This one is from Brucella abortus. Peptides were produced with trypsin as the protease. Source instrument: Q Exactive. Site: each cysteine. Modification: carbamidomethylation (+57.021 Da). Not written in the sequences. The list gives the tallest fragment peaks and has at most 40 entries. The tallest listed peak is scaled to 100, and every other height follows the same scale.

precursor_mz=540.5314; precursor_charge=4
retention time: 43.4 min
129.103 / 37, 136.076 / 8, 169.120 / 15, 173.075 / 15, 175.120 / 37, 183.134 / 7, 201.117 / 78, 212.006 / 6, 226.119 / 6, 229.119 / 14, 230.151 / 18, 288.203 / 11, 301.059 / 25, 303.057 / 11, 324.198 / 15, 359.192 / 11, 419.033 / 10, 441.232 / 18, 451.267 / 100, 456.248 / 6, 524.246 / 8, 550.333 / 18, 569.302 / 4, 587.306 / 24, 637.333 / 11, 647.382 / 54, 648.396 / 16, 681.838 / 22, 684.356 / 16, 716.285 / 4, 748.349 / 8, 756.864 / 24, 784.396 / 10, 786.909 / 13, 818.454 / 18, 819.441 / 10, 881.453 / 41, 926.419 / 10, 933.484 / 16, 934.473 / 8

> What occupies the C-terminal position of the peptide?
R = arginine.

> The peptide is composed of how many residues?
19 amino acid residues.

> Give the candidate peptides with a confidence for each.
DLTKEPLGEDKDGNPVYLR
Posterior probability: 99%
Could also be: none in contention

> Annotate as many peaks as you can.
136.08 Y immonium
175.12 y1
229.12 b2
230.15 internal TK
288.20 y2
324.20 y5²⁺
359.19 internal TKE
441.23 b4-NH3
451.27 y3
456.25 internal TKEP
550.33 y4
587.31 b5
647.38 y5
681.84 y12²⁺
684.36 b6
748.35 b14-NH3²⁺
756.86 b14²⁺
786.91 y14²⁺
818.45 y7
933.48 y8